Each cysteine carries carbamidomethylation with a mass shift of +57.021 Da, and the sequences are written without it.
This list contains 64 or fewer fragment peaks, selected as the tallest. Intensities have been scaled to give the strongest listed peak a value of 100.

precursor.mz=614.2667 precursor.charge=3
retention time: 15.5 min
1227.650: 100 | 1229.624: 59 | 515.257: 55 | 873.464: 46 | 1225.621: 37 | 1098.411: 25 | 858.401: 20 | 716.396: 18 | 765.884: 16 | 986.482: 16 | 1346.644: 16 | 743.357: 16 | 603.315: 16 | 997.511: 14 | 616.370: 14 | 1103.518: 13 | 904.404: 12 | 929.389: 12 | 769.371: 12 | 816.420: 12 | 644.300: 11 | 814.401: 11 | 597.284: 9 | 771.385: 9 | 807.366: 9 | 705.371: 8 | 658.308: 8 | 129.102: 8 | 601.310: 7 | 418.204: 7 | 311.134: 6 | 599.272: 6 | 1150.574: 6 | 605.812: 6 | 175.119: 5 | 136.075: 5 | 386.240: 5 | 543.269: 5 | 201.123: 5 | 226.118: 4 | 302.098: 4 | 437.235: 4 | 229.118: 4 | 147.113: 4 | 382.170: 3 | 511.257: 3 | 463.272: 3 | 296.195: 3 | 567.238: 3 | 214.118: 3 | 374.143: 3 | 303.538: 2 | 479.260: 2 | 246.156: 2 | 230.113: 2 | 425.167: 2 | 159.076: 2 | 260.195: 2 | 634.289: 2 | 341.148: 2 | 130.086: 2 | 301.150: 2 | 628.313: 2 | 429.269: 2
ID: GDVEMYCKDVEPGEGR, probability 90%
Formula: C75H117N21O29S2 | Theoretical neutral mass: 1839.7767 Da | Precursor mass error: +0.8 ppm | Order not shown by the fragments: G1-C7, G13-G15
Peak annotations: imm Y at 136.075; y1 at 175.119; int. PGEG at 341.148; y4 at 418.204; y5 at 515.257; y6 at 644.300; y7 at 743.357; y8 at 858.401; y9 at 986.482; b9 at 1098.411

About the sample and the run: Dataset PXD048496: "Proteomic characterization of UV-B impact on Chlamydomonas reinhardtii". The sample originates from Chlamydomonas reinhardtii. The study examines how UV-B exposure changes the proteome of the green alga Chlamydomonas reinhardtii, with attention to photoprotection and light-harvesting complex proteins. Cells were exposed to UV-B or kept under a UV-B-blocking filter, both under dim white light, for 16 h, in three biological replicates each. Cells disrupted with glass beads; membrane-enriched pellet solubilized in SDS/Laemmli, stacked in NuPAGE gel, in-gel trypsin digestion; nanoLC-MS/MS on a C18 column with 120-min gradient, Q Exactive HF, label-free. Sample details: material: cells, membrane-enriched pellet; treatment: UV-B; time: 16 h; medium: High Salt Medium. Protein digestion was performed with trypsin. What were the spectra measured on? Q Exactive HF.